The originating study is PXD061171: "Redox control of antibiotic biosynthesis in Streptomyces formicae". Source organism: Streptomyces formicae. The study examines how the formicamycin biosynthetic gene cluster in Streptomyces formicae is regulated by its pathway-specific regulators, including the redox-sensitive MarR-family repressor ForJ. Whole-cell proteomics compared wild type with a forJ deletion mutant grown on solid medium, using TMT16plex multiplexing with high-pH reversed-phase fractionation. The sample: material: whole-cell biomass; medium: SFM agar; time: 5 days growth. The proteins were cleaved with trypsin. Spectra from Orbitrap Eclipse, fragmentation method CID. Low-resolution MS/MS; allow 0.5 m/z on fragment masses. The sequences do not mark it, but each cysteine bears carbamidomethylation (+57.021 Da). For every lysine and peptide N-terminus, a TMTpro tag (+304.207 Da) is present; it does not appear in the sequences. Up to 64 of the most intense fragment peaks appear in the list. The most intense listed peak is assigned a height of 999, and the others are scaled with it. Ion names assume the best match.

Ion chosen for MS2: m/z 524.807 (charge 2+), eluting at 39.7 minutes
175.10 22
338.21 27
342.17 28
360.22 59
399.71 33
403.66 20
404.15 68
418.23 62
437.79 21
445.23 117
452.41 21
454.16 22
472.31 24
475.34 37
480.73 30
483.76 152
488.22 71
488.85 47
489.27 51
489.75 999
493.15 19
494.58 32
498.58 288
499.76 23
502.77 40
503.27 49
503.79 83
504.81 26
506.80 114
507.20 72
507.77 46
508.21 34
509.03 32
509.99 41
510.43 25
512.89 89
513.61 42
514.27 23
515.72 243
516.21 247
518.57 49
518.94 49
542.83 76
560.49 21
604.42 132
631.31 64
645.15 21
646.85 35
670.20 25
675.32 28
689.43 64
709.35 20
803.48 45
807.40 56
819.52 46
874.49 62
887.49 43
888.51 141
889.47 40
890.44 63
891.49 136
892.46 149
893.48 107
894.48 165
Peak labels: 175.10 (y(1)+); 445.23 (y(4)+); 631.31 (y(6)+); 418.23 (b(1)+); 475.34 (b(2)+); 604.42 (b(3)+); 675.32 (b(4)+); 803.48 (b(5)+); 874.49 (b(6)+); 515.72 (parent-H2O++)
Sequences that fit:
1. IGEAQAR | 99%
Modified residues: only the fixed ones | Calculated mass: 1047.5997 Da | Matched intensity: 16% | Cleavages seen: 6 of 6 | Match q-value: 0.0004 | Neutral mass: 1047.599 Da | Residues whose order the peaks leave open: none